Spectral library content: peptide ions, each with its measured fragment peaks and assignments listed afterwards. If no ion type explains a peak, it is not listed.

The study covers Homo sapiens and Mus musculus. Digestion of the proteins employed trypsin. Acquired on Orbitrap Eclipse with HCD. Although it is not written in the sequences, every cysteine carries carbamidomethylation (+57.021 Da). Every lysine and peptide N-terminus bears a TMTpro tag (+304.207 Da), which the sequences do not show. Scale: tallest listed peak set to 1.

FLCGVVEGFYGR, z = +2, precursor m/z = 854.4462
120.081, 0.95 = immonium F
136.076, 0.69 = immonium Y
158.092, 0.30 = y1-NH3+
175.119, 0.96 = y1+
232.140, 0.22 = y2+
305.215, 0.90 = intact tag
317.128, 0.39 = internal-CGV
378.177, 0.18 = y3-NH3+
424.288, 0.39 = a1+
452.283, 0.81 = b1+
565.367, 0.26 = b2+
599.294, 1.00 = y5+
782.417, 0.36 = b4+
881.483, 0.23 = b5+
983.492, 0.20 = y9+
1143.524, 0.24 = y10+
1144.525, 0.24 = y10+ isotope
Estimated confidence: confident, 99%

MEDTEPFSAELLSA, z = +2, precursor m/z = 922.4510
120.081, 0.05 = immonium F
159.076, 0.07 = y2-H2O+
173.092, 0.01 = internal-AE-CO
173.129, 0.02 = internal-LS-CO
177.087, 0.03 = y2+
201.087, 0.05 = internal-AE
201.123, 0.04 = internal-LS
215.139, 0.03 = internal-EL-CO
217.134, 0.19 = internal-PF-CO
227.103, 0.02 = internal-EP
235.108, 0.02 = internal-FS
243.134, 0.02 = internal-EL
245.129, 0.10 = internal-PF
270.108, 0.03 = internal-SAE-H2O
288.119, 0.04 = internal-SAE
305.215, 0.05 = intact tag
314.150, 0.31 = internal-PFS-H2O
332.161, 0.10 = internal-PFS
403.198, 0.02 = internal-PFSA
408.261, 0.03 = a1+
436.255, 0.12 = b1+
532.241, 0.05 = internal-PFSAE
537.303, 0.02 = a2+
565.298, 0.09 = b2+
680.324, 0.25 = b3+
753.377, 0.03 = a4+
763.362, 0.10 = b4-H2O+
781.372, 0.20 = b4+
882.419, 0.13 = a5+
892.404, 0.09 = b5-H2O+
910.414, 1.00 = b5+
1007.465, 0.02 = b6+
1126.539, 0.02 = a7+
1154.534, 0.04 = b7+
1223.557, 0.02 = b8-H2O+
1241.566, 0.01 = b8+
Estimated confidence: confident, 99%

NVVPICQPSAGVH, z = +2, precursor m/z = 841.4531
156.077, 0.72 = y1+
183.149, 0.06 = internal-PI-CO
211.144, 0.06 = internal-PI
216.098, 0.02 = internal-SAG
228.134, 0.02 = internal-AGV
237.135, 0.02 = y2-H2O+
238.119, 0.04 = internal-PSA-H2O
255.145, 0.08 = y2+
256.129, 0.03 = internal-PSA
289.097, 0.12 = internal-CQ
295.140, 0.03 = internal-QPS-H2O
305.215, 0.05 = intact tag
312.167, 0.09 = y3+
313.151, 0.16 = internal-QPS
371.175, 0.14 = internal-PIC
383.204, 0.06 = y4+
391.263, 0.04 = a1+
412.219, 0.08 = internal-PSAGV
419.258, 0.41 = b1+
470.236, 0.03 = y5+
490.331, 0.22 = a2+
499.234, 0.12 = internal-PICQ
518.326, 0.66 = b2+
549.279, 0.03 = y6-H2O+
567.289, 0.20 = y6+
589.399, 0.12 = a3+
600.368, 0.03 = b3-NH3+
617.394, 1.00 = b3+
677.336, 0.03 = y7-H2O+
678.320, 0.04 = y7-NH3+
714.447, 0.04 = b4+
799.536, 0.03 = a5+
827.530, 0.15 = b5+
855.378, 0.02 = y8+
987.559, 0.08 = b6+
1048.486, 0.02 = y10-NH3+
1065.513, 0.10 = y10+
1115.619, 0.07 = b7+
Estimated confidence: confident, 99%

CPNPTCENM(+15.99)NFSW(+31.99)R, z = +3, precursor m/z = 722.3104
175.119, 0.10 = y1+
305.215, 0.18 = intact tag
376.162, 0.15 = y2-NH3+
393.189, 0.05 = y2+
437.250, 0.20 = a1+
465.245, 1.00 = b1+
480.220, 0.18 = y3+
627.289, 0.15 = y4+
648.346, 0.12 = a3+
676.340, 0.69 = b3+
724.305, 0.06 = y5-NH3+
741.331, 0.20 = y5+
824.368, 0.11 = y6-CH4SO+
874.441, 0.04 = b5+
938.410, 0.22 = y7-CH4SO+
1002.409, 0.04 = y7+
1067.453, 0.16 = y8-CH4SO+
1227.483, 0.36 = y9-CH4SO+
1328.529, 0.07 = y10-CH4SO+
1425.583, 0.07 = y11-CH4SO+
Estimated confidence: fairly confident, 90%

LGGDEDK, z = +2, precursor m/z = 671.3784
230.077, 0.08 = internal-GGD
305.214, 0.74 = intact tag
390.304, 0.46 = a1+
418.299, 0.64 = b1+
451.320, 1.00 = y1+
504.346, 0.05 = a3+
532.342, 0.20 = b3+
566.347, 0.26 = y2+
647.369, 0.56 = b4+
662.866, 0.05 = precursor-NH3++
677.379, 0.08 = y3-H2O+
695.389, 0.38 = y3+
748.416, 0.07 = a5+
776.411, 0.20 = b5+
810.416, 0.18 = y4+
891.437, 0.51 = b6+
907.433, 0.08 = y6-NH3+
924.459, 0.40 = y6+
Estimated confidence: fairly confident, 95%